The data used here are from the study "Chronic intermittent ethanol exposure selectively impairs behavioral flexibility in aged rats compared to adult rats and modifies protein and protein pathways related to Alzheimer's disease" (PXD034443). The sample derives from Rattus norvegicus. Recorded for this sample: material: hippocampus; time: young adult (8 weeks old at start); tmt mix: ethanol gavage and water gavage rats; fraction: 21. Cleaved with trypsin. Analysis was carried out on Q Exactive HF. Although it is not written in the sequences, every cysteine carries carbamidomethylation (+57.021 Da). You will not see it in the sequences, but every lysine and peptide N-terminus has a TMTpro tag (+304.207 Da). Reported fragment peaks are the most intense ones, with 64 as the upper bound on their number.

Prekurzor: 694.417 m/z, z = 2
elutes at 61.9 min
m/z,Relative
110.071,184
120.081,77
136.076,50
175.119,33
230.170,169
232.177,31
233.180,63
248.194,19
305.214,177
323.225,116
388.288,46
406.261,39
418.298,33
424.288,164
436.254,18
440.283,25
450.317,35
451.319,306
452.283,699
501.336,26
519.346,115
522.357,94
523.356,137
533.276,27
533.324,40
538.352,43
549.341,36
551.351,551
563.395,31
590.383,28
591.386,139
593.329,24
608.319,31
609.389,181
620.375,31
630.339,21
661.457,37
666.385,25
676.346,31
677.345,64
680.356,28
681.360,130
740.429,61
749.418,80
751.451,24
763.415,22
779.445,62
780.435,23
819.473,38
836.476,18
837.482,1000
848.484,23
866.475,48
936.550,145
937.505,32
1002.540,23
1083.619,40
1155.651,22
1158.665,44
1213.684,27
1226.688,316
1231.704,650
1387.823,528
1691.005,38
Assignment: FVPMSAK
Est. probability: 0.99
Next best: none close
Mods: only the fixed ones
Theoretical neutral mass: 1386.8190 Da
Intensity explained: 58%
Backbone bonds with an ion: 6 of 6
Labelled peaks:
120.081,immonium F
305.214,tag ion
424.288,a(1)
451.319,y(1)
452.283,b(1)
522.357,y(2)
523.356,a(2)
551.351,b(2)
609.389,y(3)
740.429,y(4)
751.451,a(4)
779.445,b(4)
819.473,y(5)-H2O
837.482,y(5)
866.475,b(5)
936.550,y(6)
937.505,b(6)
1387.823,precursor